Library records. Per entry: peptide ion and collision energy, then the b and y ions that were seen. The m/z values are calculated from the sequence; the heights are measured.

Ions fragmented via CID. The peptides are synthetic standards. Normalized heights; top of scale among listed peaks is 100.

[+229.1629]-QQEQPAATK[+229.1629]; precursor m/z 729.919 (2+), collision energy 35
358.229 24 b1
358.729 8 y5++
376.276 25 y1
477.323 24 y2
486.287 21 b2
487.279 8 y7++
548.361 19 y3
615.330 64 b3
619.398 9 y4
716.450 100 y5
743.389 63 b4
840.441 4 b5
844.509 18 y6
911.478 14 b6
973.552 16 y7
982.516 17 b7
1083.563 12 b8
1101.610 21 y8

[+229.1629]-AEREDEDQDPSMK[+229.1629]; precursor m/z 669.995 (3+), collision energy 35
293.679 1 b3++
346.204 2 y4++
358.200 1 b4++
376.276 5 y1
415.714 18 b5++
430.250 3 b2
480.235 5 b6++
507.316 4 y2
537.749 44 b7++
586.351 1 b3
589.782 2 y8++
594.348 5 y3
601.778 6 b8++
647.295 13 y9++
659.291 100 b9++
691.401 76 y4
751.334 2 b11++
789.867 2 y11++
806.428 3 y5
816.854 1 b12++
830.421 1 b5
854.388 3 y12++
934.487 8 y6
1049.513 1 y7
1074.490 1 b7
1178.556 3 y8
1317.576 2 b9

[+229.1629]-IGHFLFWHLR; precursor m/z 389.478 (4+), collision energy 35
142.425 1 y3+++
175.119 21 y1
213.135 23 y3++
253.475 3 y5+++
269.171 87 b3++
288.203 86 y2
291.169 2 y6+++
306.174 16 y4++
340.192 18 y7+++
343.254 80 b1
379.708 32 y5++
399.247 54 b5++
400.276 100 b2
423.236 30 b8+++
425.262 79 y3
436.250 67 y6++
460.931 4 b9+++
472.781 18 b6++
509.785 71 y7++
537.335 67 b3
565.821 2 b7++
606.825 2 y9++
611.341 40 y4
634.351 4 b8++
684.403 3 b4
758.410 31 y5
797.487 3 b5
871.494 2 y6
944.556 2 b6

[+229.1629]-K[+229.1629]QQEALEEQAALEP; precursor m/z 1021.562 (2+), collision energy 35
643.379 2 b7++
707.901 2 b8++
771.930 8 b9++
807.449 24 b10++
843.545 54 b3
899.509 44 b12++
964.030 100 b13++
972.588 2 b4
1043.625 1 b5
1156.709 2 b6
1285.752 2 b7
1414.794 2 b8

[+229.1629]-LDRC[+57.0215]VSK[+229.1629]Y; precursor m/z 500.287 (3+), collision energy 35
182.081 5 y1
307.695 34 b3++
313.689 2 y3++
343.254 9 b1
387.710 16 b4++
437.244 5 b5++
443.239 4 y5++
458.281 55 b2
480.760 14 b6++
521.289 100 y6++
539.339 25 y2
578.803 11 y7++
614.382 7 b3
626.371 71 y3
659.389 5 b7++
725.440 14 y4
873.481 2 b5
885.470 14 y5

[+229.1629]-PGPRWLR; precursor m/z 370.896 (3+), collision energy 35
175.119 35 y1
288.203 19 y2
315.695 1 y4++
319.203 54 b4++
327.223 8 b1
364.222 2 y5++
384.244 71 b2
392.732 6 y6++
412.242 34 b5++
468.784 100 b6++
474.282 54 y3
481.297 3 b3

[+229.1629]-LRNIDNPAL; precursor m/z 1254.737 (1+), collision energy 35
499.355 3 b2
613.398 2 b3
726.482 3 b4
841.509 100 b5
912.490 1 y8
955.552 9 b6
1123.642 3 b8

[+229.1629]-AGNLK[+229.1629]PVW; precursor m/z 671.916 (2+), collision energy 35
205.097 1 y1
301.207 7 b1
304.166 2 y2
358.229 3 b2
401.218 4 y3
436.284 2 y5++
472.272 47 b3
493.305 2 y6++
520.337 13 b6++
521.816 5 y7++
569.871 100 b7++
585.356 12 b4
758.476 8 y4
871.560 8 y5
942.614 15 b5
985.603 7 y6
1042.625 8 y7
1138.735 2 b7